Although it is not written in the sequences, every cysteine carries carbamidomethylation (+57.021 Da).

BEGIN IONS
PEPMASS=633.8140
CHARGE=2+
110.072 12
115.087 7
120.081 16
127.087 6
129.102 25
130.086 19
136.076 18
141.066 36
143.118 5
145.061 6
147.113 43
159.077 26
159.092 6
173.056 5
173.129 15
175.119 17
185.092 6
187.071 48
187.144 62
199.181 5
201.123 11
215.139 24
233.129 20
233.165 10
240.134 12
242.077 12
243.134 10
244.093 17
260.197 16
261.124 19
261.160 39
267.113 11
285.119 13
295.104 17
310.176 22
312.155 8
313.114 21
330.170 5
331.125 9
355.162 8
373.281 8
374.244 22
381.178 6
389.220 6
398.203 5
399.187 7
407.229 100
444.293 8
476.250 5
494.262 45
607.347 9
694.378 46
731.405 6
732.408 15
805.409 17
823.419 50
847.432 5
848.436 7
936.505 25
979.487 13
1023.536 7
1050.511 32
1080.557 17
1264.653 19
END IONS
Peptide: ADGSLESLSPYK, 0.99
Theoretical neutral mass: 1265.6139 Da; Precursor mass error: -0.4 ppm; Intensity explained: 59%; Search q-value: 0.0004; Measured neutral mass: 1265.613 Da
Ions assigned: 129.102 -> y1-H2O, 130.086 -> y1-NH3, 136.076 -> immonium Y, 145.061 -> internal GS, 147.113 -> y1, 159.077 -> a2, 173.056 -> internal DG, 173.129 -> internal SL-CO, 185.092 -> internal SP, 187.071 -> b2, 201.123 -> internal SL, 215.139 -> internal LE-CO, 233.129 -> internal PY-CO, 243.134 -> internal LE, 244.093 -> b3, 261.124 -> internal PY, 310.176 -> y2, 313.114 -> b4-H2O, 331.125 -> b4, 389.220 -> y3-H2O, 407.229 -> y3, 476.250 -> y4-H2O, 494.262 -> y4, 607.347 -> y5, 694.378 -> y6, 805.409 -> y7-H2O, 823.419 -> y7, 936.505 -> y8, 1023.536 -> y9, 1080.557 -> y10

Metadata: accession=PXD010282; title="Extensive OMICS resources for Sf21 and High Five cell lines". The study's record names Spodoptera frugiperda and Trichoplusia ni. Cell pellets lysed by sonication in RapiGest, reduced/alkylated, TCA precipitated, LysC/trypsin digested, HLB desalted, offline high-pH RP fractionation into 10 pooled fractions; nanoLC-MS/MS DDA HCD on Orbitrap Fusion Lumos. Experimental condition: strain: Sf21; material: cells; extract: tryptic peptides, high pH reversed-phase prefractionated; method: MaxQuant Andromeda peak list, HCD FTMS. Proteolysis was carried out with trypsin. Fragments with a clear isotope pattern were recalculated as singly charged ions.